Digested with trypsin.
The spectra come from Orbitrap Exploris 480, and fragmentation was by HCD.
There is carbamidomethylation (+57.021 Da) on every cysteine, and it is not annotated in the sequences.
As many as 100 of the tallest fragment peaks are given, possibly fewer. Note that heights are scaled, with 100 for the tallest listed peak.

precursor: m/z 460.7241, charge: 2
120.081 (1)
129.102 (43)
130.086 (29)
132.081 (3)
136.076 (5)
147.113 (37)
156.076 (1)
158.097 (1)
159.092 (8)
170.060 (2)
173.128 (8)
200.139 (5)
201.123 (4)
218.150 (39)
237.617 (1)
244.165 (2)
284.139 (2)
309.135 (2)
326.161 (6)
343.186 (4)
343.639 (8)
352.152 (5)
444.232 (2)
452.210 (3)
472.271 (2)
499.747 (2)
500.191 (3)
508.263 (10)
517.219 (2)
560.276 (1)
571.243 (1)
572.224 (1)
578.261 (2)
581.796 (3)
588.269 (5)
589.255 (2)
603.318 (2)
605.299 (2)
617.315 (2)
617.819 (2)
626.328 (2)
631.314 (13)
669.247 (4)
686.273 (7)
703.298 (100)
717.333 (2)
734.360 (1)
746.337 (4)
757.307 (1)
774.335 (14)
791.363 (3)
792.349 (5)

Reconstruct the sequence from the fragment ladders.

The precursor ion at m/z 460.7241 carries charge 2+, so its neutral mass is 919.434 Da.

y ladder, starting at 19.018 for water plus a proton, read from the C-terminus:
y1 147.113: +128.095 = K
y2 218.150: +71.037 = A
y? 578.261: +360.111 = a gap, left open
y? 734.360: +156.099 = R
Subtract the last y ion from the whole peptide (MH+): 186.08 = W

In the b series, reading runs from the N-terminus and begins at a proton (1.007):
b2 343.186: +342.179 = a gap, perhaps R + W
b4 588.269: +245.083 = a gap, perhaps M + N
b5 703.298: +115.029 = D
b6 774.335: +71.037 = A
Last b -> MH+ - H2O (whole peptide): 128.10 = K

That gives WR{245.083}DAK; these steps do not settle the rest.

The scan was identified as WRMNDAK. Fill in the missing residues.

245.083: MN, 245.083 by calculation
Its calculated mass is 919.433 Da, and the precursor gives 919.434.

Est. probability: 0.98
Assignments: 129.102 is y1-18, 130.086 is y1-17, 147.113 is y1, 159.092 is imm. W, 200.139 is y2-18, 201.123 is y2-17, 218.150 is y2, 326.161 is b2-17, 343.186 is b2, 343.639 is b5-17^2+, 352.152 is b5^2+, 452.210 is parent-17^2+, 517.219 is RMND internal, 560.276 is a4, 571.243 is b4-17, 578.261 is y5, 588.269 is b4, 686.273 is b5-17, 703.298 is b5, 717.333 is y6-17, 734.360 is y6, 746.337 is a6, 757.307 is b6-17, 774.335 is b6